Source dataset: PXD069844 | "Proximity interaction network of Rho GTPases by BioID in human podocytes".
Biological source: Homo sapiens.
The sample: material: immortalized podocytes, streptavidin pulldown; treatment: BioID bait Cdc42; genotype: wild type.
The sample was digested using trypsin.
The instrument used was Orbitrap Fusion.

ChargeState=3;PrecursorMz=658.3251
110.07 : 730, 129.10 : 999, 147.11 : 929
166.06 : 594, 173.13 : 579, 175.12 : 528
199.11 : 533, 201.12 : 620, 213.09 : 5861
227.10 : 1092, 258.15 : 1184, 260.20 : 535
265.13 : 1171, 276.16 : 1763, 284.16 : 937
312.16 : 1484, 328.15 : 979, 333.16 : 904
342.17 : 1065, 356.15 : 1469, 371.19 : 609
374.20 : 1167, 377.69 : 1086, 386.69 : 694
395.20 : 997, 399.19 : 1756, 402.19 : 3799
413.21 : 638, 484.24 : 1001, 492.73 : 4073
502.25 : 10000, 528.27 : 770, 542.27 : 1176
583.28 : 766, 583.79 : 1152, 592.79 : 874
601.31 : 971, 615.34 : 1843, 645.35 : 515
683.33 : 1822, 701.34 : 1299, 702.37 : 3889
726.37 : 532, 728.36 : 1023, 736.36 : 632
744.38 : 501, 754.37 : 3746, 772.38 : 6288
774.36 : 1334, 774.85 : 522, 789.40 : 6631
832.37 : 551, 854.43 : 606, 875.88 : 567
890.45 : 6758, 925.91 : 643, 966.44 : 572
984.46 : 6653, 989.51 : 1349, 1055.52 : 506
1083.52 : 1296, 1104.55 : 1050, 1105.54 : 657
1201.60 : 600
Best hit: (fo)-HVHPTTAPDVTSSLPEEK (prob. 85%)
Molecular formula: C85H133N23O31
Calculated monoisotopic mass: 1971.9538 Da
Mass error: -0.2 ppm
Bond coverage: 14 of 17
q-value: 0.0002
Protein: Myosin phosphatase Rho-interacting protein (MPRIP, Q6WCQ1)
Measured neutral mass: 1971.953 Da
Matched peaks: 110.07 immonium H | 129.10 y1-H2O | 147.11 y1 | 166.06 b1 | 173.13 internal VT-CO | 199.11 internal PT | 201.12 internal VT | 213.09 internal PD | 227.10 internal PE | 258.15 y2-H2O | 265.13 b2 | 276.16 y2 | 312.16 internal PDV | 342.17 b6-H2O 2+ | 356.15 internal PEE | 371.19 internal PTTA | 374.20 a3 | 377.69 b7-H2O 2+ | 386.69 b7 2+ | 402.19 b3 | 413.21 internal PDVT | 484.24 y4-H2O | 492.73 b9 2+ | 502.25 y4 | 542.27 b10 2+ | 583.28 internal PTTAPD | 583.79 b11-H2O 2+ | 592.79 b11 2+ | 601.31 y11 2+ | 615.34 y5 | 683.33 b6-H2O | 701.34 b6 | 702.37 y6 | 736.36 b14 2+ | 744.38 a7 | 754.37 b7-H2O | 772.38 b7 | 789.40 y7 | 890.45 y8 | 984.46 b9 | 989.51 y9 | 1083.52 b10 | 1104.55 y10 | 1201.60 y11